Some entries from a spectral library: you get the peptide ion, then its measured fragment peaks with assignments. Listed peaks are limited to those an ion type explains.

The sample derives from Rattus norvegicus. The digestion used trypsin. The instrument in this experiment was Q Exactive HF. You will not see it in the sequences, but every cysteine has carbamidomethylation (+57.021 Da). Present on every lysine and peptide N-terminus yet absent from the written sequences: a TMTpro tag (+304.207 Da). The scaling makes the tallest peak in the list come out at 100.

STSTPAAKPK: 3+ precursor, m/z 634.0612
305.214 41 tag ion
392.246 13 b1
451.320 80 y1
548.372 100 y2
580.326 11 b3
653.380 8 a4
681.374 33 b4
849.462 13 b6
920.502 17 b7
980.676 9 y3
1219.802 45 y6
1324.808 8 a8
1352.803 47 b8
Assignment confidence: very high, 99%